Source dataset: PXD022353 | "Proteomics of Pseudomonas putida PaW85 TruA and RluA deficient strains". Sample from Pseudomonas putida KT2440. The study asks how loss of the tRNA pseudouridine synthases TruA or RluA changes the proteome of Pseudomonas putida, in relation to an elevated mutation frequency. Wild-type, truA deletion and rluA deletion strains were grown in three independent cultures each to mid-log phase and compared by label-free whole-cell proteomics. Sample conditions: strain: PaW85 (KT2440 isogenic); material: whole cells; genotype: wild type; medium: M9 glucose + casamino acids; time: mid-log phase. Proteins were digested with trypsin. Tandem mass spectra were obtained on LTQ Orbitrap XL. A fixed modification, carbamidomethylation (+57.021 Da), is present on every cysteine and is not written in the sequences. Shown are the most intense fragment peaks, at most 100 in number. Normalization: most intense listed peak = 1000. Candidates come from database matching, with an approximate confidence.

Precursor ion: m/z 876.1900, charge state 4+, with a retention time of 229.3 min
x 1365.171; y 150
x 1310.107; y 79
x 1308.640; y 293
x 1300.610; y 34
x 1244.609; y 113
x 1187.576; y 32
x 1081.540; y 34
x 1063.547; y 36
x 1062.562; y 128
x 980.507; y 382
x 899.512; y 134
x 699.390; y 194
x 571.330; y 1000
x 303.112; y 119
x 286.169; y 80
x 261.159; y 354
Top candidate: FIMGNPLIQDTFNTNRWDYLYSLQPGGGKR
Est. probability: 30%
Lower-ranked matches: FIMGNPLLQDTFNTNRWDYLYSLQPGGGKR, probability 30%; FIMGNPLLQDTFNTNRWDYLYSIQPGGGKR, probability 30%
The I/L forms fit the peaks equally well.
Observed mass: 3500.731 Da
Fragment ions under the best match:
ion	m/z
b2	261.159
y6++	286.169
MGN internal	303.112
y6	571.330
y7	699.390
y9	899.512
y25+++	980.507
y10	1062.562
y21++	1244.609
y22++	1308.640
y23++	1365.171